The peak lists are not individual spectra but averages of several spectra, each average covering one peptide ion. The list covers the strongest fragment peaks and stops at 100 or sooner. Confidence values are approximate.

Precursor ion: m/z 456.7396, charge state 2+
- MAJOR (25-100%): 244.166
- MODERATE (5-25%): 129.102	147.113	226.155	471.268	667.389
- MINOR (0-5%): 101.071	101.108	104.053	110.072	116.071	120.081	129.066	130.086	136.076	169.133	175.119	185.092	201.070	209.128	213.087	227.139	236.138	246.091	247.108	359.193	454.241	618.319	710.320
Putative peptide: MNPVPAQR
Probability: 90%
Also possible: n/a
Modifications: none | Molecular formula: C38H65N13O11S | Calculated mass: 911.4647 Da | Intensity explained: 15% | Backbone bonds with an ion: 3 of 7 | Protein: Glucans biosynthesis protein C (mdoC, P75920) | Protein positions: 1-8 | Species: Escherichia coli
Ion assignments:
101.071 Imm-Q
104.053 Imm-M
175.119 y1
236.138 y4²⁺
246.091 b2
454.241 y4-NH3
471.268 y4
667.389 y6

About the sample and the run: Source species: Escherichia coli. Precursor fragmentation: HCD.